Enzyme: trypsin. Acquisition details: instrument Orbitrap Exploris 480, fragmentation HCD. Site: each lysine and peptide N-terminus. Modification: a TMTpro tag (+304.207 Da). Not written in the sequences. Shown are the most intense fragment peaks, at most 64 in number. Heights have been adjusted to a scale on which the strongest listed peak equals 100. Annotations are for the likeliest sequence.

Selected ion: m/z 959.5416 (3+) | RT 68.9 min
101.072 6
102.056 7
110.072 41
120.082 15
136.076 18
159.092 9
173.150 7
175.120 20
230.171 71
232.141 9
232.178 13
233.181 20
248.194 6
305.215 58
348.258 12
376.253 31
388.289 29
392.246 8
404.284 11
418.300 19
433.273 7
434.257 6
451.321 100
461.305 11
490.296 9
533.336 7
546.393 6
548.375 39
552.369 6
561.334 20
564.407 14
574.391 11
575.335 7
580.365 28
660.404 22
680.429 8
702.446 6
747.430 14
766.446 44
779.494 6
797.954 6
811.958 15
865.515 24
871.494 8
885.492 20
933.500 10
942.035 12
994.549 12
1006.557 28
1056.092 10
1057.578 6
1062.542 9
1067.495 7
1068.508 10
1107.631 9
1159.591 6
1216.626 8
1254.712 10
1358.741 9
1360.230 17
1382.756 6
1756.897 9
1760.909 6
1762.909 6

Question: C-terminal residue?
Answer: Lysine, written K.

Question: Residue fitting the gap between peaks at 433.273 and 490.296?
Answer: The gap amounts to 57.023; the matching residue is glycine (G) at residue mass 57.021.

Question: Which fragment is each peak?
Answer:
* 101.072 = Q immonium
* 102.056 = E immonium
* 120.082 = F immonium
* 159.092 = W immonium
* 305.215 = cleaved tag
* 348.258 = a1
* 376.253 = b1
* 433.273 = b2
* 451.321 = y1
* 490.296 = b3
* 533.336 = a4
* 561.334 = b4
* 580.365 = y2
* 660.404 = b5
* 747.430 = b6
* 766.446 = y3
* 811.958 = b11++
* 865.515 = y4
* 885.492 = b12++
* 933.500 = b8
* 942.035 = b13++
* 994.549 = y5
* 1006.557 = b14++
* 1056.092 = b15++
* 1062.542 = b9
* 1107.631 = y6
* 1254.712 = y7
* 1382.756 = y8

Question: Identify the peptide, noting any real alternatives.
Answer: AGGAVSGEEKQFLEVWEK
Assignment confidence: high, 99%

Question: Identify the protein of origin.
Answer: Acylamino-acid-releasing enzyme (Apeh, Q8R146), residues 109 to 126.

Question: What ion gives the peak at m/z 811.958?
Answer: The ion b11++ accounts for m/z 811.958: the first 11 residues (AGGAVSGEEKQ), charge 2+.

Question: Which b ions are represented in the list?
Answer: b1, b2, b3, b4, b5, b6, b8, b9, b11, b12, b13, b14 and b15.